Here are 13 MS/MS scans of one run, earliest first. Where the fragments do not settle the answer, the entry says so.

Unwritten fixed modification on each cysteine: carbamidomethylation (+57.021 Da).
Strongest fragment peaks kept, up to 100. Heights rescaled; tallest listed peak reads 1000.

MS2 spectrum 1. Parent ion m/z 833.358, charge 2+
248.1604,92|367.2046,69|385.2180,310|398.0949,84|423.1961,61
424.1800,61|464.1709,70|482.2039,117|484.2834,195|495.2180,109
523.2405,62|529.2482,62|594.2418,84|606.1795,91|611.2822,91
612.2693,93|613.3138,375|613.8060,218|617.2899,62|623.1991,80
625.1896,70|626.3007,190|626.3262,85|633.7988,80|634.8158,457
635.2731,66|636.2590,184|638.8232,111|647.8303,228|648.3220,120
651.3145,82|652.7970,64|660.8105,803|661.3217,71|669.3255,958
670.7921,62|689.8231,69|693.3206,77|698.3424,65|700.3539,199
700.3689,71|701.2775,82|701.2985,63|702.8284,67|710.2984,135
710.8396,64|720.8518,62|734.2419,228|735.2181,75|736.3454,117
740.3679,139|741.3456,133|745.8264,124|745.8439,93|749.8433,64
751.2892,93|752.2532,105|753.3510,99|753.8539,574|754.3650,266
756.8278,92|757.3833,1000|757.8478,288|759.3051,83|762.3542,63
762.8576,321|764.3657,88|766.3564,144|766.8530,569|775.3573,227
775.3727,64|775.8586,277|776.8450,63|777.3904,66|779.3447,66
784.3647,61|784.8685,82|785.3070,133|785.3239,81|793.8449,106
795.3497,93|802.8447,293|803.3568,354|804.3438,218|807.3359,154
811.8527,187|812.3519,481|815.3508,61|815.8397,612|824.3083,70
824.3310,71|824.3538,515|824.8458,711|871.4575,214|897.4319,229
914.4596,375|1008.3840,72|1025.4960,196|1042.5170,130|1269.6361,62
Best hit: ET[Phospho]SPEQ[Deamidated]RGSEVHTK
Chance of being right: 0.65
Fragment matches:
mz,ion
248.1604,y(2)
367.2046,y(3)-H2O
385.2180,y(3)
398.0949,b(3)
484.2834,y(4)
606.1795,b(5)-H2O
626.3007,y(11)-NH3^2
634.8158,y(11)^2
669.3255,y(12)-H2O^2
700.3689,y(6)
701.2775,b(12)-NH3^2
735.2181,b(6)-H2O
740.3679,y(7)-NH3
751.2892,b(13)-H2O^2
757.3833,y(7)
784.3647,precursor-H3PO4^2
784.8685,precursor-H3PO4^2 13C
824.3538,precursor-H2O^2
824.8458,precursor-NH3^2
1025.4960,y(9)-NH3
1042.5170,y(9)

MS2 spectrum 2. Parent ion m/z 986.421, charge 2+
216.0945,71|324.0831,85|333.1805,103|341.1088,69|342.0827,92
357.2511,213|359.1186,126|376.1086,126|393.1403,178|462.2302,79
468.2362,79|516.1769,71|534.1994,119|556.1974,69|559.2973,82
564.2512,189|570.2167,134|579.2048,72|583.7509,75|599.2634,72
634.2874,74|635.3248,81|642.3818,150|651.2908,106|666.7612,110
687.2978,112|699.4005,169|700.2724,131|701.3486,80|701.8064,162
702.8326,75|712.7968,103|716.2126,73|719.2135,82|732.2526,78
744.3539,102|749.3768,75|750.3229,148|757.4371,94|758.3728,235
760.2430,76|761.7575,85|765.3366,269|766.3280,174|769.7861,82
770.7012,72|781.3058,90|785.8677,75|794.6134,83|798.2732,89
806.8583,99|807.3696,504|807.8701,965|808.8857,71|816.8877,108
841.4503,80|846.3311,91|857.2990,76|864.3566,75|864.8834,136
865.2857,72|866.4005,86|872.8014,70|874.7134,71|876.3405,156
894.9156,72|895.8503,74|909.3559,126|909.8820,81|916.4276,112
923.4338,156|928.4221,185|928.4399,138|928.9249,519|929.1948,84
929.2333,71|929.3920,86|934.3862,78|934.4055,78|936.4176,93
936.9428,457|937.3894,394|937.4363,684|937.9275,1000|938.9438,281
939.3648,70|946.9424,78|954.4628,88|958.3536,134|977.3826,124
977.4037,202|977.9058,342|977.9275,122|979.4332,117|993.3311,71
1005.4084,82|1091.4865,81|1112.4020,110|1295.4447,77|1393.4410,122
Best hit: NEDPNPNTHSS[Phospho]GPSTPLK
Chance of being right: 0.70
Competing matches: NEDPNPNTHS[Phospho]SGPSTPLK [0.20]; NEDPNPNT[Phospho]HSSGPSTPLK [0.10]
Fragment matches under the best match:
mz,ion
216.0945,a(2)
341.1088,b(3)-H2O
357.2511,y(3)
359.1186,b(3)
570.2167,b(5)
642.3818,y(6)
699.4005,y(7)
750.3229,y(14)-NH3^2
758.3728,y(15)-H3PO4^2
781.3058,b(7)
807.3696,y(15)^2
807.8701,y(15)^2 13C
864.3566,b(8)-H2O
864.8834,y(16)^2
866.4005,y(8)
929.3920,y(17)^2
936.4176,y(9)-NH3
937.4363,precursor-H3PO4^2
977.4037,precursor-H2O^2
977.9058,precursor-NH3^2

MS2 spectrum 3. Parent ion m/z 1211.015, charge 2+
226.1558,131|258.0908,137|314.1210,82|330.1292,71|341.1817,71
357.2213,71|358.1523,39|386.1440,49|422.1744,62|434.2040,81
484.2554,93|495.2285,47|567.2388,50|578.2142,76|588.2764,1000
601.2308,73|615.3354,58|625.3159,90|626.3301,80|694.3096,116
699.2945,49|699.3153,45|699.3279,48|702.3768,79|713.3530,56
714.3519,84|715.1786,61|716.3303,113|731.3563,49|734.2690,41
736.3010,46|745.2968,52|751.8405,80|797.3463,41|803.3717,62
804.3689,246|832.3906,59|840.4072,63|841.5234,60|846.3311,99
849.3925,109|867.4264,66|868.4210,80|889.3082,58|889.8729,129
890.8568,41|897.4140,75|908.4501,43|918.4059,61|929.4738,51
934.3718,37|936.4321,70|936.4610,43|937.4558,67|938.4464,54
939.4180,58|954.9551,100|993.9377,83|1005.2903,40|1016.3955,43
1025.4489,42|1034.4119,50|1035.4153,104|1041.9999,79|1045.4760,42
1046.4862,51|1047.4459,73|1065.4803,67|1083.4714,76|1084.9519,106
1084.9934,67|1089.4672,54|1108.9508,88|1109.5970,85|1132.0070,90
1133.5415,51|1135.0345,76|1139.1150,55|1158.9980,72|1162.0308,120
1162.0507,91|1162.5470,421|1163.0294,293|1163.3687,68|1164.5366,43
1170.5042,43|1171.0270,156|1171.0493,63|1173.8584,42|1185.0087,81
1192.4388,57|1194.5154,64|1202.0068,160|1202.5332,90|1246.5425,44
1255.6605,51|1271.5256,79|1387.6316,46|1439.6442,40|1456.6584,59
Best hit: EEASLLSHS[Phospho]PGTSNQSQPCSPK
Chance of being right: 0.90
Fragment matches:
mz,ion
226.1558,y(2)-H2O
330.1292,b(3)
588.2764,y(5)
625.3159,b(6)-H2O
694.3096,y(13)^2
699.3153,y(6)-NH3
716.3303,y(6)
797.3463,y(15)-H3PO4^2
803.3717,y(7)
804.3689,b(16)-H3PO4^2
846.3311,y(15)^2
867.4264,b(8)
889.8729,y(16)^2
897.4140,y(17)-H3PO4^2
936.4321,b(9)-H3PO4
993.9377,y(18)-H2O^2
1016.3955,b(9)-H2O
1034.4119,b(9)
1045.4760,y(9)
1046.4862,y(9) 13C
1162.0308,precursor-H3PO4^2
1170.5042,b(11)-H2O
1202.0068,precursor-H2O^2
1202.5332,precursor-NH3^2
1271.5256,b(12)-H2O
1387.6316,y(13)
1456.6584,y(14)-H3PO4

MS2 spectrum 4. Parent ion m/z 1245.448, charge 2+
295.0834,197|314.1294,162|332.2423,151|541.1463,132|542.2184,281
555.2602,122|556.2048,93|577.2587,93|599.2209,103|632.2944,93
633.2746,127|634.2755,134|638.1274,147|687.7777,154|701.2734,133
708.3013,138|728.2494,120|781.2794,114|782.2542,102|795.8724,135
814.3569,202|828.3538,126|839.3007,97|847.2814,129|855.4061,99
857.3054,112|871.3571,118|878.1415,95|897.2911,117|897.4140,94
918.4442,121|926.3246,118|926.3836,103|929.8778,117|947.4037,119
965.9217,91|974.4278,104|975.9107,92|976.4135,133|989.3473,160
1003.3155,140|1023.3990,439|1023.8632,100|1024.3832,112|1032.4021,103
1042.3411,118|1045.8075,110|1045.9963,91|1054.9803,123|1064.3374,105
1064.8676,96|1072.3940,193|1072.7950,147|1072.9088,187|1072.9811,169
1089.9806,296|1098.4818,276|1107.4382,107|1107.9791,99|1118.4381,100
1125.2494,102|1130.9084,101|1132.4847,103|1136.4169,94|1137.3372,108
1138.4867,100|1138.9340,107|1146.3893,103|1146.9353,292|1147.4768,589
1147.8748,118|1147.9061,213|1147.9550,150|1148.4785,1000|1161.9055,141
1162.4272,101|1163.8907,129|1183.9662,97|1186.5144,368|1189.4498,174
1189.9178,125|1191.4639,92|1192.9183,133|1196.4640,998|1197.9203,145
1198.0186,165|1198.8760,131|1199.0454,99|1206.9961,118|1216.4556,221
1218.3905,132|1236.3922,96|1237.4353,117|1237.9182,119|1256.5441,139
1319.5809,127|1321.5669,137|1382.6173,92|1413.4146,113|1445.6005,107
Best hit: SSGDPEQIKEDS[Phospho]LS[Phospho]EES[Phospho]ADAR
Chance of being right: 0.70
Fragment matches:
mz,ion
599.2209,y(5)
701.2734,b(7)
728.2494,y(6)
814.3569,b(8)
839.3007,y(7)-H2O
857.3054,y(7)
926.3246,y(8)-H3PO4
1023.3990,y(17)-H3PO4^2
1023.8632,y(16)^2
1072.3940,y(17)^2
1186.5144,b(11)
1192.9183,y(20)-H2O^2
1196.4640,precursor-H3PO4^2

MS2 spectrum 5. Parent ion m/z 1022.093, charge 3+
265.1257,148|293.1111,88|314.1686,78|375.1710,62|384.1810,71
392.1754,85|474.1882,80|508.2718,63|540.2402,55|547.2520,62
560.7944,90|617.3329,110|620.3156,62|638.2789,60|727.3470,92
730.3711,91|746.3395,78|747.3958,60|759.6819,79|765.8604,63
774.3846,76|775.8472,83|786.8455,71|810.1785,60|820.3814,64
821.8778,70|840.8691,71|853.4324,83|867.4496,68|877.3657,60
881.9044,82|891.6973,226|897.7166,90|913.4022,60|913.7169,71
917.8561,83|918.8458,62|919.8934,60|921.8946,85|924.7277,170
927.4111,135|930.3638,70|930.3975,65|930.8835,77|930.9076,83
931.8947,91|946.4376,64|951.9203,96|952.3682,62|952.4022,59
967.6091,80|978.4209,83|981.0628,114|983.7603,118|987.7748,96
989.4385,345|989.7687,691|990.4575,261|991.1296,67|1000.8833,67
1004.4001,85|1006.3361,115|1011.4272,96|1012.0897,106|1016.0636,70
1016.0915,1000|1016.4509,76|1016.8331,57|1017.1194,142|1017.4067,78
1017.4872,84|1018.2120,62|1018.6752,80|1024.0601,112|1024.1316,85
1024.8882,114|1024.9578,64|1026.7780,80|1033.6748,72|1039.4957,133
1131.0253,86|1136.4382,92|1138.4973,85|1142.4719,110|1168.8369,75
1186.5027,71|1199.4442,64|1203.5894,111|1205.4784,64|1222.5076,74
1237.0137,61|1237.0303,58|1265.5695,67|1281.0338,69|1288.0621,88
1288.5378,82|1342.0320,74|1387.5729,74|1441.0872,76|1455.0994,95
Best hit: EYVNSTSEES[Phospho]HDEDEIRPVQQQDLH
Chance of being right: 0.25
Competing matches: EYVNS[Phospho]TSEESHDEDEIRPVQQQDLH [0.10]; EYVNSTS[Phospho]EESHDEDEIRPVQQQDLH [0.05]
Fragment matches under the best match:
mz,ion
293.1111,b(2)
384.1810,y(3)
392.1754,b(3)
560.7944,y(9)^2
617.3329,y(10)^2
730.3711,y(12)-H2O^2
891.6973,y(22)^3
924.7277,y(23)^3
989.4385,precursor-H3PO4^3
989.7687,precursor-H3PO4^3 13C
1016.0915,precursor-H2O^3
1142.4719,y(18)^2
1288.0621,y(22)-H3PO4^2
1455.0994,b(24)^2

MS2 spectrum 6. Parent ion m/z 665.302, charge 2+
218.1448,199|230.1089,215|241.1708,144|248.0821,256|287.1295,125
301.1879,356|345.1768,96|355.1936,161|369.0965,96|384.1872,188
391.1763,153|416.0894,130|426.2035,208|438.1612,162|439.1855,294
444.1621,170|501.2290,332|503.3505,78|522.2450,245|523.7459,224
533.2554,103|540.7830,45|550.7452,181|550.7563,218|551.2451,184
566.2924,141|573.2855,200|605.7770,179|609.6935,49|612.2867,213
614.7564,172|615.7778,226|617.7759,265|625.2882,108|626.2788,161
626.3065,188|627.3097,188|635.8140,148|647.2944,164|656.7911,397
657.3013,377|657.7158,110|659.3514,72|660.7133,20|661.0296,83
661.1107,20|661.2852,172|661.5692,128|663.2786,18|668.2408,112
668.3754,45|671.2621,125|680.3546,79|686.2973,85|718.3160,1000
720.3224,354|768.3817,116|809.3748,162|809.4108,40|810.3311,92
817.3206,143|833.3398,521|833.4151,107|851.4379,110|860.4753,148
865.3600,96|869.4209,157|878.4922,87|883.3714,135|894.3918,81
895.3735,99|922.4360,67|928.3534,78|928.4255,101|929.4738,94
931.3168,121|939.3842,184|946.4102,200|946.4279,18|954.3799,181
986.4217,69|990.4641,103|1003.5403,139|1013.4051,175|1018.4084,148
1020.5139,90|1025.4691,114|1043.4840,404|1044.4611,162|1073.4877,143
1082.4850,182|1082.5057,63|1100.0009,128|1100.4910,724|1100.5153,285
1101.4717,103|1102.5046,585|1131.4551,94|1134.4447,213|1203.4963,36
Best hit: TQGPLDGSLY[Phospho]AK
Chance of being right: 0.99
Fragment matches:
mz,ion
287.1295,b(3)
384.1872,b(4)
522.2450,y(9)^2
550.7563,y(10)^2
605.7770,y(11)-H2O^2
612.2867,b(6)
656.7911,precursor-NH3^2
661.2852,y(5)
718.3160,y(6)
833.3398,y(7)
851.4379,b(9)-H2O
869.4209,b(9)
928.4255,y(8)-H2O
946.4279,y(8)
1025.4691,y(9)-H2O
1043.4840,y(9)
1082.4850,y(10)-H2O
1100.4910,y(10)

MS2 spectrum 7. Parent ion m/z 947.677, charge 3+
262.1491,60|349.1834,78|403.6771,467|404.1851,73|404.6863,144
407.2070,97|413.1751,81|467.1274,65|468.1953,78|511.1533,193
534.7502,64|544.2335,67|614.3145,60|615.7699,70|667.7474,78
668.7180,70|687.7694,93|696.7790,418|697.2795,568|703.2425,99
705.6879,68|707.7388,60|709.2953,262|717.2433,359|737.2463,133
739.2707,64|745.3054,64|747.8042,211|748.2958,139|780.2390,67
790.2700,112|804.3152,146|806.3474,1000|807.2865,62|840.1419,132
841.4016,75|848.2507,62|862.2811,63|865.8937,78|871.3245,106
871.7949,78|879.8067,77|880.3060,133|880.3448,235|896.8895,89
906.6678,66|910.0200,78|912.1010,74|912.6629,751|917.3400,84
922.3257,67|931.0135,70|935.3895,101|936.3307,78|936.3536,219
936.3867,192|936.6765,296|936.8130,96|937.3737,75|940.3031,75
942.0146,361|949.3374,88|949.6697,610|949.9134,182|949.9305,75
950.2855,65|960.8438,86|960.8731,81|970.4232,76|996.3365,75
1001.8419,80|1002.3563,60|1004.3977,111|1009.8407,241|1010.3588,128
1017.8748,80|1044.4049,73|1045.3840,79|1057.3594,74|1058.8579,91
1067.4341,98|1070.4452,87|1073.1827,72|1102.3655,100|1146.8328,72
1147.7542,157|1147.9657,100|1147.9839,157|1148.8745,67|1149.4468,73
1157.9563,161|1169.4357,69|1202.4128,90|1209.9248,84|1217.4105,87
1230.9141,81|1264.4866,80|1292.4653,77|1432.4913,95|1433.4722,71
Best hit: QNST[Phospho]PESDYDNTPNDM[Oxidation]EPDGMGSSR selected as M+1
Chance of being right: 0.30
Competing matches: QNS[Phospho]TPESDYDNTPNDM[Oxidation]EPDGMGSSR selected as M+1 [0.25]; QNS[Phospho]TPESDYDN[Deamidated]TPNDM[Oxidation]EPDGMGSSR [0.20]; QNS[Phospho]TPESDYDNTPN[Deamidated]DM[Oxidation]EPDGMGSSR [0.05]
Fragment matches under the best match:
mz,ion
262.1491,y(2)
349.1834,y(3)
403.6771,y(8)^2
413.1751,b(4)-H3PO4
468.1953,y(9)^2
511.1533,b(4)
709.2953,y(7)
737.2463,b(6)
806.3474,y(8)
935.3895,y(9)
936.3867,y(9) 13C
1004.3977,b(9)-H3PO4
1102.3655,b(9)
1217.4105,b(10)
1432.4913,b(12)

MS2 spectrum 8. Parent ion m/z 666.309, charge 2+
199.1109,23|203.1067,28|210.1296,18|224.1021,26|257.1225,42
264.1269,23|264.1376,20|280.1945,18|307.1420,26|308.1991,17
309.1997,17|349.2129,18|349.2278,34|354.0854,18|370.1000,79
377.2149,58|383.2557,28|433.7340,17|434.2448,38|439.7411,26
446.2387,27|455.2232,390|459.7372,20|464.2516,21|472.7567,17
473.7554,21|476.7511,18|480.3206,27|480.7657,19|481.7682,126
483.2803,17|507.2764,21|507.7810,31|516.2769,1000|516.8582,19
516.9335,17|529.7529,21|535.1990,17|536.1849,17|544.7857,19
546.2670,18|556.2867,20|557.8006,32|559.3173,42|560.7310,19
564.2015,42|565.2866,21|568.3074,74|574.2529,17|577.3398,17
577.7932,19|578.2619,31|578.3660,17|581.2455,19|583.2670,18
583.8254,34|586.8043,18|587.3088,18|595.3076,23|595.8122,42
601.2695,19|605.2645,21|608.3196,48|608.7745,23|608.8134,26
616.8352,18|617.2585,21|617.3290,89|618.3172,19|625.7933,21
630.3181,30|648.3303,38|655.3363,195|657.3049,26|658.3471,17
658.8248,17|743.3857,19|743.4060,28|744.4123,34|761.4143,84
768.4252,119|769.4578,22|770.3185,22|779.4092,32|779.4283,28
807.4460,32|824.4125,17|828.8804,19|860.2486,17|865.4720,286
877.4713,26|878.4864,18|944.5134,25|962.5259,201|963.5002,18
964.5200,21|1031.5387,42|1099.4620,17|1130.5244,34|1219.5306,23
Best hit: TTS[Phospho]PPLSIPTTH
Chance of being right: 0.98
Fragment matches:
mz,ion
203.1067,b(2)
257.1225,y(2)
370.1000,b(3)
455.2232,y(4)
472.7567,y(9)-H2O^2
481.7682,y(9)^2
516.2769,y(10)-H3PO4^2
564.2015,b(5)
568.3074,y(5)
617.3290,precursor-H3PO4^2
655.3363,y(6)
657.3049,precursor-H2O^2
768.4252,y(7)
779.4283,b(8)-H3PO4
865.4720,y(8)
944.5134,y(9)-H2O
962.5259,y(9)
1031.5387,y(10)-H3PO4

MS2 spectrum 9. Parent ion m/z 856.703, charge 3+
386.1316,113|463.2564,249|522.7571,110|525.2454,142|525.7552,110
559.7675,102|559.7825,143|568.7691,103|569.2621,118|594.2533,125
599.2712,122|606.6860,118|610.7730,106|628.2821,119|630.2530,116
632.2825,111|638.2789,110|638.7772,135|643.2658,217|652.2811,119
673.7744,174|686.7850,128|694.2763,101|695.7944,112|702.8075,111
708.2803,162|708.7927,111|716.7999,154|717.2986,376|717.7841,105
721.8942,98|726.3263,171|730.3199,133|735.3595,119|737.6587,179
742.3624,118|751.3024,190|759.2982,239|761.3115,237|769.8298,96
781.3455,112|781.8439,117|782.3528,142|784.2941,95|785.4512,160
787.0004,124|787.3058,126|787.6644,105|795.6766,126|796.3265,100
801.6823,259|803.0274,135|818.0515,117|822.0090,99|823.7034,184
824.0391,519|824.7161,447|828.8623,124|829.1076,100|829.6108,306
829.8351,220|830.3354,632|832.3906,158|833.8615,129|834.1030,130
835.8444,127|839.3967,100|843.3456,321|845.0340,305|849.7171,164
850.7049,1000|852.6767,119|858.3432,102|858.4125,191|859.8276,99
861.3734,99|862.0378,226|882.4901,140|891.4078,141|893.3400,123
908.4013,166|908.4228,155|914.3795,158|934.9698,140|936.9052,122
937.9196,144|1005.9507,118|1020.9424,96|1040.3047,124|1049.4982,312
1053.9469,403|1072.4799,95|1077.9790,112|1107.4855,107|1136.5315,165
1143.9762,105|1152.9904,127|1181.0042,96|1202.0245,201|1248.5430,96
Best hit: no reliable match

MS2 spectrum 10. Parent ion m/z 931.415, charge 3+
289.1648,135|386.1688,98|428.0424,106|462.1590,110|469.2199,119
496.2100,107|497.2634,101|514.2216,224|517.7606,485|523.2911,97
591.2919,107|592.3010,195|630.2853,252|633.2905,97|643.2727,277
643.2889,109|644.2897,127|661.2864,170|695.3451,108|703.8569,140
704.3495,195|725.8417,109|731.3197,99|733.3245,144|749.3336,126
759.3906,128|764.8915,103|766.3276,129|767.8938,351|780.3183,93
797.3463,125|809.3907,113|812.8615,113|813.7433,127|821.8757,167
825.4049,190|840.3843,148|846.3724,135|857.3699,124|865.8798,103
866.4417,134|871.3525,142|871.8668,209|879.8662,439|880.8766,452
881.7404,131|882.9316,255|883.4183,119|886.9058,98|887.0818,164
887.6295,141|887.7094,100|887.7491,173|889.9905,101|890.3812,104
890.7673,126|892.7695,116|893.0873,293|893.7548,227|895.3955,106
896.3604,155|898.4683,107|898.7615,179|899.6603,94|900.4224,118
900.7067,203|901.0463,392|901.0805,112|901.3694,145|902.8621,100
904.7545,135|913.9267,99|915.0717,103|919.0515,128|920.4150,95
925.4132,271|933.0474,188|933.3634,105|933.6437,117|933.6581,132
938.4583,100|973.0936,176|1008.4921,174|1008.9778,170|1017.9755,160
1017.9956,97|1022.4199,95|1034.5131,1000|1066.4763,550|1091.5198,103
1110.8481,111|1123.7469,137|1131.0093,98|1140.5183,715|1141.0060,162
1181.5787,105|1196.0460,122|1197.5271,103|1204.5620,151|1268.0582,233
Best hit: Q[Deamidated]QQQFSS[Phospho]LDDKPQFPGASAEFIDK
Chance of being right: 0.60
Competing matches: QQ[Deamidated]QQFSS[Phospho]LDDKPQFPGASAEFIDK [0.10]
Fragment matches under the best match:
mz,ion
386.1688,b(3)
496.2100,b(4)-H2O
514.2216,b(4)
517.7606,y(10)^2
591.2919,y(11)^2
633.2905,a(5)
643.2889,b(5)-H2O
661.2864,b(5)
695.3451,y(13)-NH3^2
703.8569,y(13)^2
704.3495,y(6)-H2O
759.3906,y(14)-NH3^2
767.8938,y(14)^2
797.3463,b(13)-H2O^2
809.3907,y(7)
825.4049,y(15)^2
871.3525,b(14)-NH3^2
879.8662,b(14)^2
882.9316,y(16)^2
898.7615,precursor-H3PO4^3
920.4150,y(9)-NH3
925.4132,precursor-H2O^3
1034.5131,y(10)
1066.4763,y(19)^2
1131.0093,y(20)-H2O^2
1181.5787,y(11)
1268.0582,y(22)^2

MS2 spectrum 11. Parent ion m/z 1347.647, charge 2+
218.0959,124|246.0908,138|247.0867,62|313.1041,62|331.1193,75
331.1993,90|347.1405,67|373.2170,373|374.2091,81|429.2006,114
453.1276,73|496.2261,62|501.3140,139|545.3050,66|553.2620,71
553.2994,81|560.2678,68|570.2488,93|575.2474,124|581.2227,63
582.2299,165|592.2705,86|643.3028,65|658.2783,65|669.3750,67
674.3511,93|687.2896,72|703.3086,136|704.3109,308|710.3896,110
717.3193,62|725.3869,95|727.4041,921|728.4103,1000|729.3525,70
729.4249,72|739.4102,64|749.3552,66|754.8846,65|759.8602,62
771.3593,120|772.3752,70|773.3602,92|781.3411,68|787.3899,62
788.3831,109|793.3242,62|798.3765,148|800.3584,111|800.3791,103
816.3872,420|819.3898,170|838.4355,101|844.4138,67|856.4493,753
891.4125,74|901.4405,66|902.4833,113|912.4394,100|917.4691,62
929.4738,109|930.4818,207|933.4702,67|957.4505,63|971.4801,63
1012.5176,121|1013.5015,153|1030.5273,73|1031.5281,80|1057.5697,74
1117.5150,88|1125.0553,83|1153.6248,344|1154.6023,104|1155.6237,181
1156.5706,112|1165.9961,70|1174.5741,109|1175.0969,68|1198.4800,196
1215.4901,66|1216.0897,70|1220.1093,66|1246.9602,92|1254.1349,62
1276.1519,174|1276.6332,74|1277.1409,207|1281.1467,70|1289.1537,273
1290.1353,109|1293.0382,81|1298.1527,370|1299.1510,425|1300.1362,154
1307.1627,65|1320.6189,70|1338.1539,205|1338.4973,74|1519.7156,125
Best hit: NMTVEQLLTGSPTS[Phospho]PTVEPEKPTR selected as M+2
Chance of being right: 0.95
Fragment matches:
mz,ion
218.0959,a(2)
246.0908,b(2)
347.1405,b(3)
373.2170,y(3)
501.3140,y(4)
553.2994,PEKPT internal
575.2474,b(5)
703.3086,b(6)
704.3109,b(6) 13C
710.3896,y(6)-NH3
727.4041,y(6)
728.4103,y(6) 13C
759.8602,y(13)^2
798.3765,b(7)-H2O
816.3872,b(7)
838.4355,y(7)-H2O
856.4493,y(7)
912.4394,b(8)-NH3
929.4738,b(8)
930.4818,b(8) 13C
1012.5176,b(9)-H2O
1013.5015,b(9)-NH3
1030.5273,b(9)
1031.5281,b(9) 13C
1153.6248,y(10)
1156.5706,b(11)-H2O
1174.5741,b(11)
1175.0969,y(22)-H3PO4^2
1320.6189,y(11)
1338.1539,precursor-NH3^2

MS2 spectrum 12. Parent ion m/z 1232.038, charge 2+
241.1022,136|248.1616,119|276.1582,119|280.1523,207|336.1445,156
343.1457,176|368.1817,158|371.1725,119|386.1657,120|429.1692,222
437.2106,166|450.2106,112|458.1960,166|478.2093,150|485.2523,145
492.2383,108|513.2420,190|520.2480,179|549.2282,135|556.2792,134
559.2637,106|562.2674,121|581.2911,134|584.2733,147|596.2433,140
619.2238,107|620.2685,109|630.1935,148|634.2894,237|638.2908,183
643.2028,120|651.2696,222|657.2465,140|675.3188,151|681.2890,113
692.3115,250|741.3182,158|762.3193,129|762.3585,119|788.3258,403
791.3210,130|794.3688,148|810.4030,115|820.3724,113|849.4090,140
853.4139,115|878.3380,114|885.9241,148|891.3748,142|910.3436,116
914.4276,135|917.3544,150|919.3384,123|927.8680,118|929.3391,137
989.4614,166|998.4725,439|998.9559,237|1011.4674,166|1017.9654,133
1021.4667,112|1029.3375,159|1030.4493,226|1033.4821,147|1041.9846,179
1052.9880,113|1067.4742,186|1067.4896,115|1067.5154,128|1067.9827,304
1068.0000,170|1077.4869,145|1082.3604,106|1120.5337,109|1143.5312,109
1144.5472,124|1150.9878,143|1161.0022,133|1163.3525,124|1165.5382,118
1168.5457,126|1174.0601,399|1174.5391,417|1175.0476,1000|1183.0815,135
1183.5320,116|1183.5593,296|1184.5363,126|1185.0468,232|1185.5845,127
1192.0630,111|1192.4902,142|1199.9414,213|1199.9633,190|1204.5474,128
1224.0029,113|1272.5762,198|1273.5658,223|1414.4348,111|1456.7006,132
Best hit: AAAS[Phospho]SPAGGGAEALELLEHCGVCR
Chance of being right: 0.60
Competing matches: AAASS[Phospho]PAGGGAEALELLEHCGVCR [0.35]
Fragment matches under the best match:
mz,ion
651.2696,y(5)
788.3258,y(6)
820.3724,y(14)-NH3^2
878.3380,b(11)
885.9241,y(16)^2
914.4276,y(17)^2
917.3544,y(7)
989.4614,y(19)-H2O^2
998.4725,y(19)^2
1030.4493,y(8)
1033.4821,y(20)-NH3^2
1041.9846,y(20)^2
1143.5312,y(9)
1161.0022,y(22)^2
1272.5762,y(10)
1456.7006,y(12)

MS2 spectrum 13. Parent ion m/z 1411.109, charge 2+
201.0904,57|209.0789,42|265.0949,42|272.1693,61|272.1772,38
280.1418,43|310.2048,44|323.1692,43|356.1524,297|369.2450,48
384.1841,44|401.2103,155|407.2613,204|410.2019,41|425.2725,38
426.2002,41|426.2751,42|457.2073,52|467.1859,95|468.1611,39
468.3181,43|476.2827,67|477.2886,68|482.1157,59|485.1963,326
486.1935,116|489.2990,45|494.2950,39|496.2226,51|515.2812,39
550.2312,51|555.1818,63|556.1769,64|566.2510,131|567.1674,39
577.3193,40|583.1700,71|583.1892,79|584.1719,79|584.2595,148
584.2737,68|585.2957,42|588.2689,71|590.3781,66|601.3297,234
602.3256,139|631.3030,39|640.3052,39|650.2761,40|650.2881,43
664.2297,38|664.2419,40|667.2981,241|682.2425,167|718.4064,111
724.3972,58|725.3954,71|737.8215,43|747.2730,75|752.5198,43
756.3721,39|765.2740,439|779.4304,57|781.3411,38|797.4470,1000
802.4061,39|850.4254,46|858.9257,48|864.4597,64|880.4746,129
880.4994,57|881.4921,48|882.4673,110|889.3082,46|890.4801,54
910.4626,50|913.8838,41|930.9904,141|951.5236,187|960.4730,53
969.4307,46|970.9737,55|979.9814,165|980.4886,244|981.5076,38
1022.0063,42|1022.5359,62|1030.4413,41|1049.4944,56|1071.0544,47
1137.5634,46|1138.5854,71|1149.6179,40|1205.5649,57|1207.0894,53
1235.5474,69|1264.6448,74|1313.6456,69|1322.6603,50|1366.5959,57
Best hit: T[Phospho]NSAEVT[Phospho]PPVLSVMGEAT[Phospho]PVSIEPR
Chance of being right: 0.70
Competing matches: TNS[Phospho]AEVT[Phospho]PPVLSVMGEAT[Phospho]PVSIEPR [0.25]
Fragment matches under the best match:
mz,ion
272.1693,y(2)
356.1524,b(4)-H3PO4
384.1841,y(3)-NH3
401.2103,y(3)
407.2613,PPVL internal
485.1963,b(5)-H3PO4
494.2950,PPVLS internal
583.1700,b(5)
584.2595,b(6)-H3PO4
601.3297,y(5)
664.2297,b(6)-H2O
682.2425,b(6)
765.2740,b(7)-H3PO4
779.4304,y(7)-H2O
797.4470,y(7)
880.4746,y(8)-H3PO4
882.4673,y(17)-H3PO4^2
930.9904,y(18)-H3PO4^2
951.5236,y(9)-H3PO4
970.9737,y(18)-H2O^2
979.9814,y(18)^2
980.4886,y(18)^2 13C
1049.4944,y(9)
1235.5474,y(11)
1366.5959,y(12)

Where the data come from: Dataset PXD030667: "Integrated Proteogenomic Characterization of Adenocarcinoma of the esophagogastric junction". This one is from Homo sapiens. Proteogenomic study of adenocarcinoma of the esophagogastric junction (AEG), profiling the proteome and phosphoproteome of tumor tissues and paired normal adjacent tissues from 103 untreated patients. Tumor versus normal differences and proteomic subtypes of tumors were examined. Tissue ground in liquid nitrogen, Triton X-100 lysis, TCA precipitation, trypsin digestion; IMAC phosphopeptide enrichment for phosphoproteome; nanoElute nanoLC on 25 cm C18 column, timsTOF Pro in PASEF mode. The protease here was trypsin.